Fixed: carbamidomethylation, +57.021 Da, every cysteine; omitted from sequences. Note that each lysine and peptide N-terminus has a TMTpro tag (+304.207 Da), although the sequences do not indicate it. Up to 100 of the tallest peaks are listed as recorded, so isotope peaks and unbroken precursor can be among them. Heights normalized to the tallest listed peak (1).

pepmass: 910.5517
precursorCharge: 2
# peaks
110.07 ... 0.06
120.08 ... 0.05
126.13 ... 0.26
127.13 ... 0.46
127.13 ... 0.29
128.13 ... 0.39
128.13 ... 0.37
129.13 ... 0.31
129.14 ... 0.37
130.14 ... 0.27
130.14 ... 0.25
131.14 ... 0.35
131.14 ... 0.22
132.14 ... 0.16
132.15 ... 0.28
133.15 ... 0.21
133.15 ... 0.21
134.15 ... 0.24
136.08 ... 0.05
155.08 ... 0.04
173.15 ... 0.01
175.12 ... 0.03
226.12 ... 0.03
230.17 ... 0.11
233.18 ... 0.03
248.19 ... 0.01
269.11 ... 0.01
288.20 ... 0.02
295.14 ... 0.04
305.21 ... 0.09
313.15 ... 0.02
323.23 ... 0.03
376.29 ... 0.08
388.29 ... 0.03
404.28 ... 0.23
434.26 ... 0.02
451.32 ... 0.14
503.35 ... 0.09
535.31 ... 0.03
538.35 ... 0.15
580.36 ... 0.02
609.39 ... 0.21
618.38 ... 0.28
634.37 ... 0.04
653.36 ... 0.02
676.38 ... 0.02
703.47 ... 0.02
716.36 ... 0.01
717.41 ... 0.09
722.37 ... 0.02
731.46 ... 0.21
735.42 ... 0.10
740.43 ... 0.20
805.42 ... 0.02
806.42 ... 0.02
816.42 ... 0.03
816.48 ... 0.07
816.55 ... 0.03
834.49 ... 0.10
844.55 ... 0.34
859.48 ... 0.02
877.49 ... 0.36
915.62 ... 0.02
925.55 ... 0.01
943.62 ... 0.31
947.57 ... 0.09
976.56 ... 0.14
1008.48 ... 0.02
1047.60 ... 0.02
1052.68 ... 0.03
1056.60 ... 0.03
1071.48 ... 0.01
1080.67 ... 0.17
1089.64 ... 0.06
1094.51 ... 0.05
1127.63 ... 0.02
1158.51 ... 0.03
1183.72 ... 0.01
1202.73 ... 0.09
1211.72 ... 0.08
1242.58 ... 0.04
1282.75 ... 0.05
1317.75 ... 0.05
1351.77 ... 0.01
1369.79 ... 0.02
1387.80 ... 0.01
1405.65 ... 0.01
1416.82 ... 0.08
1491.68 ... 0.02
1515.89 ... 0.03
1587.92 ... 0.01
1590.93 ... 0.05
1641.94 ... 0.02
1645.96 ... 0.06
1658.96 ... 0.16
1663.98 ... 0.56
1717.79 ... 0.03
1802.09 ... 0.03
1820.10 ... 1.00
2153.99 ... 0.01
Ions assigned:
- y1 +K, 451.32
- y2 +S, 538.35
- y3 +A, 609.39
- y4 +M, 740.43
- y5 +H, 877.49
- y6 +V, 976.56
- y7 +L, 1089.64
- y8 +L, 1202.73
- y9 +D, 1317.75
- y10 +V, 1416.82
- b1 +V, 404.28
- b2 +V, 503.35
- b3 +D, 618.38
- b4 +L, 731.46
- b5 +L, 844.55
- b6 +V, 943.62
- b7 +H, 1080.67
- b8 +M, 1211.72
- b9 +A, 1282.75
- b10 +S, 1369.79
- y5-18, 859.48
- b10-18, 1351.77
- a1, 376.29
- a4, 703.47
- a5, 816.55
- a6, 915.62
- a7, 1052.68
- a8, 1183.72
- precursor, 1820.10
- HM internal, 269.11
- imm. H, 110.07
- intact tag, 305.21
- tag reporter, 126.13
- tag reporter, 127.13
- tag reporter, 127.13
- tag reporter, 128.13
- tag reporter, 128.13
- tag reporter, 129.13
- tag reporter, 129.14
- tag reporter, 130.14
- tag reporter, 130.14
- tag reporter, 131.14
- tag reporter, 131.14
- tag reporter, 132.14
- tag reporter, 132.15
- tag reporter, 133.15
- tag reporter, 133.15
- tag reporter, 134.15
Putative peptide: VVDLLVHMASK
Certainty: near certain
Modified residues: only the fixed ones | Theoretical neutral mass: 1819.0887 Da | Precursor mass error: +0.1 ppm | Intensity explained: 79% | Cleavages seen: 10 of 10 | Protein match: Glyceraldehyde-3-phosphate dehydrogenase (GAPDH, A0A9F2QX93) | Position in protein: 322-332 | Organism: Python bivittatus | Order taken from the database: none

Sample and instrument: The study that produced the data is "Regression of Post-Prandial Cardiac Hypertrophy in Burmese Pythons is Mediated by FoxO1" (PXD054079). The sample derives from Python bivittatus. Enzyme: trypsin. MS/MS acquired on Q Exactive HF-X. Peaks come from MaxQuant's processed lists, in which most multiply charged fragments are given as 1+.